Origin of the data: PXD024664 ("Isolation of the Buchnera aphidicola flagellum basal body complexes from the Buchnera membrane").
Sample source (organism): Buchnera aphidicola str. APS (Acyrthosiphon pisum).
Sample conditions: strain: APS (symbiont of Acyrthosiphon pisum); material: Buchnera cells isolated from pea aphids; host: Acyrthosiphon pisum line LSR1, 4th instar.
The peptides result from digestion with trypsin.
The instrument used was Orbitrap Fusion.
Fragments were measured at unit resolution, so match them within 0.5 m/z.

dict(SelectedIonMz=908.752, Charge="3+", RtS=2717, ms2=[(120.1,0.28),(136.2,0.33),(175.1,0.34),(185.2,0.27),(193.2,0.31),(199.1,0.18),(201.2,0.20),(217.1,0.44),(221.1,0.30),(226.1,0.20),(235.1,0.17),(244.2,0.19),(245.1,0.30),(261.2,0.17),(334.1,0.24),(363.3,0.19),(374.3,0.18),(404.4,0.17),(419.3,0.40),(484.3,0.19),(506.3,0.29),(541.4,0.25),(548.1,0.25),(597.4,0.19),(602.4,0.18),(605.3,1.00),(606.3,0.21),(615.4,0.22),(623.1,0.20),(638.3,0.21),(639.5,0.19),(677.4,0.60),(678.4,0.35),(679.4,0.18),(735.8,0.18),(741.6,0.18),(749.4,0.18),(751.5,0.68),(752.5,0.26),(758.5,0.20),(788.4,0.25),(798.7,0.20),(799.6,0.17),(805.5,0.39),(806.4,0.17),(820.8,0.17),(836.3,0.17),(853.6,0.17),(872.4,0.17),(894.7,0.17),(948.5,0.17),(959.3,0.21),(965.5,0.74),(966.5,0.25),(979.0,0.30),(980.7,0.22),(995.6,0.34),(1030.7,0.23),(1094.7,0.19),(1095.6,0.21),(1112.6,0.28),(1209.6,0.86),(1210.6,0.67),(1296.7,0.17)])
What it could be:
1. LPHQFQPFFGDNSPFC(cam)QGNSPFR (0.99)
Mods: carbamidomethylation on C16
Molecular formula: C125H170N34O34S
Calculated monoisotopic mass: 2723.2339 Da
Explained intensity: 50%
Bonds covered: 10 of 22
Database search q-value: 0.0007
From protein: Probable serine protease do-like (degP, P57322)
Identified fragments:
120.1,imm F
175.1,y1
193.2,b2-H2O
419.3,y3
506.3,y4
602.4,y5-H2O
605.3,b5-H2O or y10^2
677.4,y6
749.4,b13-H2O^2
751.5,b6
752.5,b6 M+1
758.5,b13^2
788.4,y7-NH3
805.5,y7
806.4,y7 M+1
948.5,y8-NH3
965.5,y8
966.5,y8 M+1
995.6,b8
1112.6,y9
1209.6,y10
1210.6,y10 M+1
1296.7,y11 or b11-H2O